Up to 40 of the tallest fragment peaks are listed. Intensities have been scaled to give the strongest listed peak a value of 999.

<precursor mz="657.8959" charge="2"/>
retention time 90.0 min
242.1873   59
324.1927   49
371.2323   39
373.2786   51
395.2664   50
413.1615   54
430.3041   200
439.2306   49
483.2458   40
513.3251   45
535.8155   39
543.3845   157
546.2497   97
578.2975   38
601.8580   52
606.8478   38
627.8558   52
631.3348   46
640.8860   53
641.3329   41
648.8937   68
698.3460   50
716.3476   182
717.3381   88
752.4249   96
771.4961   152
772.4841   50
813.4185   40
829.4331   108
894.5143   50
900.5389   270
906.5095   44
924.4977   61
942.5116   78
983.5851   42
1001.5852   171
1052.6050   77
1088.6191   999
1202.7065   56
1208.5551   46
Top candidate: LISTEDILGLLK
Est. probability: 0.65
Other possibilities: LISTEDILGLIK (prob. 0.35)
The sequence fits with Ile and with Leu.
Neutral mass: 1313.777 Da
Peak labels under the best match: 373.28 = y3+ | 430.30 = y4+ | 543.38 = y5+ | 771.50 = y7+ | 900.54 = y8+ | 1001.59 = y9+ | 1088.62 = y10+ | 942.51 = b9+ | 242.19 = y2-H2O+ | 924.50 = b9-H2O+ | 648.89 = parent-H2O++

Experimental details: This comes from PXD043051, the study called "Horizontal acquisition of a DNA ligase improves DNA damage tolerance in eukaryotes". Source organism: Adineta vaga. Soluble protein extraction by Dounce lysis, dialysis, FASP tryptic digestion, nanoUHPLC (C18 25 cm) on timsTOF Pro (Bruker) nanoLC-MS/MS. Sample conditions: material: whole animal soluble protein extract. The protease used was trypsin. The mass spectrometer was timsTOF Pro.